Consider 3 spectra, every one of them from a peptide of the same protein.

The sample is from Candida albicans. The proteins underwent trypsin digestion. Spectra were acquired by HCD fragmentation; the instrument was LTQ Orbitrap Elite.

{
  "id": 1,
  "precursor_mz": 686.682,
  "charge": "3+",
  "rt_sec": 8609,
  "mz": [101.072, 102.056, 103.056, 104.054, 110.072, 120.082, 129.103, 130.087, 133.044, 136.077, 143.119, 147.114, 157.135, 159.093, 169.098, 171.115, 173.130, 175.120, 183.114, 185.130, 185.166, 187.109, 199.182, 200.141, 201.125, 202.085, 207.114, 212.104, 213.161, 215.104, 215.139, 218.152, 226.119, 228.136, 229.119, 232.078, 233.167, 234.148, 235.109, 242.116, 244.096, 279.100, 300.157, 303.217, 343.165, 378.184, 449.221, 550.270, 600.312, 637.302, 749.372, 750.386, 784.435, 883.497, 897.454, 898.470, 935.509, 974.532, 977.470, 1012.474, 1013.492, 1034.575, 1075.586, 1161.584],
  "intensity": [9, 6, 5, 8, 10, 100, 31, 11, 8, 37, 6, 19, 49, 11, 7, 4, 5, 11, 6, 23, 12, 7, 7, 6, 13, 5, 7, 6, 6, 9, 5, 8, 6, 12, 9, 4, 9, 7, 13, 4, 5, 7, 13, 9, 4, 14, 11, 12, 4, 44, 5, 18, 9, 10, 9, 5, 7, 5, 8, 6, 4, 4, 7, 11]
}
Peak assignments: 147.11 y(1)+; 218.15 y(2)+; 378.18 y(3)+; 449.22 y(4)+; 550.27 y(5)+; 637.30 y(6)+; 750.39 y(7)+; 897.45 y(8)+; 1012.47 y(9)+; 185.13 b(2)+; 300.16 b(3)+; 883.50 b(8)+; 1161.58 b(10)+; 129.10 y(1)-H2O+; 130.09 y(1)-NH3+; 200.14 y(2)-H2O+; 201.13 y(2)-NH3+; 157.14 a(2)+; 228.14 internal LN; 229.12 internal ID; 232.08 internal AC[Carbamidomethyl]; 279.10 internal YD; 343.17 internal DLN; 102.06 immonium E; 120.08 immonium F; 133.04 immonium C(cam); 136.08 immonium Y
Candidate sequences:
  AIDLNKEVYDFLSTAC[Carbamidomethyl]AK, very strong, 99%

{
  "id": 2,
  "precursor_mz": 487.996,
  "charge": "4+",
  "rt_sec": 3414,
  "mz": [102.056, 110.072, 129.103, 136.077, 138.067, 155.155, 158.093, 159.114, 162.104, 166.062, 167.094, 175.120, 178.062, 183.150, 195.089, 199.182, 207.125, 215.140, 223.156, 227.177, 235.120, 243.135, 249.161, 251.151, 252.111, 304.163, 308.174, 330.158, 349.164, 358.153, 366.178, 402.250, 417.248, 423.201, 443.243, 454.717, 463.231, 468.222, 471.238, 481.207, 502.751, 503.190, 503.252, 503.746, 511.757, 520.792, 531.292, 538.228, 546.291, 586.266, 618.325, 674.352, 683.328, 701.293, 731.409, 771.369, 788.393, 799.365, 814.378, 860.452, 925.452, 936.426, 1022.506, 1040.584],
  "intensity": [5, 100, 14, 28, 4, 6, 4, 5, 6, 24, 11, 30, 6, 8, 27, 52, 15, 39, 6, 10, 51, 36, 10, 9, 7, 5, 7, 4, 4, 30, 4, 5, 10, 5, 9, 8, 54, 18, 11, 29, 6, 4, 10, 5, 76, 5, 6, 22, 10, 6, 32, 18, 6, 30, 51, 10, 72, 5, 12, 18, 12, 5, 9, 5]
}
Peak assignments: 175.12 y(1)+; 304.16 y(2)+; 417.25 y(3)+; 546.29 y(4)+; 674.35 y(5)+; 788.39 y(6)+; 925.45 y(7)+; 463.23 y(7)++; 1022.51 y(8)+; 511.76 y(8)++; 683.33 y(11)++; 227.18 b(2)+; 158.09 y(1)-NH3+; 771.37 y(6)-NH3+; 454.72 y(7)-NH3++; 502.75 y(8)-H2O++; 199.18 a(2)+; 167.09 internal GH-CO; 195.09 internal GH; 207.13 internal PH-CO; 215.14 internal EI-CO; 223.16 internal HL-CO; 235.12 internal PH; 243.14 internal EI; 251.15 internal HL; 252.11 internal HN; 308.17 internal GHL; 349.16 internal PHN; 358.15 internal YGH; 366.18 internal HLD; 423.20 internal GHLD; 471.24 internal LYGH; 481.21 internal HLDD; 102.06 immonium E; 110.07 immonium H; 136.08 immonium Y
Candidate sequences:
  LLYGHLDDPHNQEIER, very strong, 99%

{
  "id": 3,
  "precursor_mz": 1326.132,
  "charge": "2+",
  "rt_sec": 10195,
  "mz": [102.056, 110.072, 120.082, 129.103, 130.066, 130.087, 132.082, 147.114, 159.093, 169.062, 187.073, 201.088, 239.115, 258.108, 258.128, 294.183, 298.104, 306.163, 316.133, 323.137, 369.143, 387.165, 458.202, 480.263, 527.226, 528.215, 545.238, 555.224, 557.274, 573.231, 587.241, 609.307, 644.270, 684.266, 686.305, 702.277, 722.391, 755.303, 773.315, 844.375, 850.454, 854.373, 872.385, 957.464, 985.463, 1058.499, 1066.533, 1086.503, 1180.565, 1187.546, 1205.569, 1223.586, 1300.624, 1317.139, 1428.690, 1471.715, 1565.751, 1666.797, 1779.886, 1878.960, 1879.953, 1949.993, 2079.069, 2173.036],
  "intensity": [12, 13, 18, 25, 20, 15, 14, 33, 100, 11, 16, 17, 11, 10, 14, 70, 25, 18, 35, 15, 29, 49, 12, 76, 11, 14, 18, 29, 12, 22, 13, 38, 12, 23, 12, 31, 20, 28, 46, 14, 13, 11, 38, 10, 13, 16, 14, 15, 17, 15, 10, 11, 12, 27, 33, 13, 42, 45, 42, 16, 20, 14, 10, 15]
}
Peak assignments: 147.11 y(1)+; 294.18 y(2)+; 480.26 y(3)+; 609.31 y(4)+; 722.39 y(5)+; 850.45 y(6)+; 1066.53 y(8)+; 1180.57 y(9)+; 1428.69 y(11)+; 1565.75 y(12)+; 1666.80 y(13)+; 1779.89 y(14)+; 1878.96 y(15)+; 1949.99 y(16)+; 187.07 b(2)+; 573.23 b(5)+; 702.28 b(6)+; 773.32 b(7)+; 872.39 b(8)+; 985.46 b(9)+; 1223.59 b(11)+; 129.10 y(1)-H2O+; 130.09 y(1)-NH3+; 169.06 b(2)-H2O+; 298.10 b(3)-H2O+; 369.14 b(4)-H2O+; 555.22 b(5)-H2O+; 684.27 b(6)-H2O+; 755.30 b(7)-H2O+; 854.37 b(8)-H2O+; 1205.57 b(11)-H2O+; 102.06 a(1)+; 545.24 a(5)+; 1317.14 precursor-H2O++; 201.09 internal EA; 239.12 internal TH; 258.11 internal EQ; 258.13 internal AW; 316.13 internal WE; 557.27 internal QLEW; 110.07 immonium H; 120.08 immonium F; 159.09 immonium W; 1879.95 y(15)+ isotope
Candidate sequences:
  EGEAWEAVLTHTFNSEQLEWFK, very strong, 99%

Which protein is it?
Aconitate hydratase, mitochondrial (ACO1, P82611).

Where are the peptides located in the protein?
LLYGHLDDPHNQEIER (66-81), AIDLNKEVYDFLSTACAK (140-157), EGEAWEAVLTHTFNSEQLEWFK (744-765).

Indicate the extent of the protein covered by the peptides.
They cover 56 of 777 residues (7%).